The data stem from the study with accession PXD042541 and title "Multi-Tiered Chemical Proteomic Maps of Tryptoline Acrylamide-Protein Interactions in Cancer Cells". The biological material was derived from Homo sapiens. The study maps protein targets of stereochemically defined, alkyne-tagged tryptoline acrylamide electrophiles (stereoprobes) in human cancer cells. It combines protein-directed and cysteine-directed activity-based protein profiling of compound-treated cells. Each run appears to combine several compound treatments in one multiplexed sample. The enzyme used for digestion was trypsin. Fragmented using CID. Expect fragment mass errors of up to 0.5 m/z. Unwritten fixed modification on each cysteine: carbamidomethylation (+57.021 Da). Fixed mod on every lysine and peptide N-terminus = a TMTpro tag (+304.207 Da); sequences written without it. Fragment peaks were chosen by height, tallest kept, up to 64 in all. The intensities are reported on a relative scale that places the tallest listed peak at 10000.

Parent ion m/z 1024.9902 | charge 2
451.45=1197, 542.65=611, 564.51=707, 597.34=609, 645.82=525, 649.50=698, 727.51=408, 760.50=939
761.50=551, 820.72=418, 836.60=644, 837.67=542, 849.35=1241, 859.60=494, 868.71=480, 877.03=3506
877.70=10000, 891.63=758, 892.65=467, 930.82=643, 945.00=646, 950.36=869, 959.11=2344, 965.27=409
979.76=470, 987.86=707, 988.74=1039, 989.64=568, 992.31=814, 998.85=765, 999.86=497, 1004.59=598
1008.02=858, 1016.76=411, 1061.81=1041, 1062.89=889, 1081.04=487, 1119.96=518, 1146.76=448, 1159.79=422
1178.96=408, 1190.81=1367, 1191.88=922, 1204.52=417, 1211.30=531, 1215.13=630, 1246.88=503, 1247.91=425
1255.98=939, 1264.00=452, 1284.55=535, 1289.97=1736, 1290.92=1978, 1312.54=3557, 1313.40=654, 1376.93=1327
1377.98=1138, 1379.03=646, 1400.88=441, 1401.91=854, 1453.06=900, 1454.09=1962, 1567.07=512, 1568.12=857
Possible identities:
  CALGGQGLEVYNWYD | 0.90
Modifications: only the fixed ones
Calculated mass: 2047.9634 Da
Precursor mass error: +1.2 ppm
Cleavages seen: 7 of 14
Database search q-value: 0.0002
Species: Homo sapiens
Measured neutral mass: 2047.966 Da
Assigned peaks:
- b10+, 1289.97
- b9+, 1190.81
- b8+, 1061.81
- y7+, 988.74
- y5+, 760.50
- b9+ M+1, 1191.88
- b11+, 1453.06
- b8+ M+1, 1062.89
- b6+, 891.63
- b3+, 649.50
- b7-H2O+, 930.82
- y4+, 597.34
- y7+ M+1, 989.64
- y5+ M+1, 761.50
- b12+, 1567.07
- y6+, 859.60
- b6+ M+1, 892.65
- y12+, 1400.88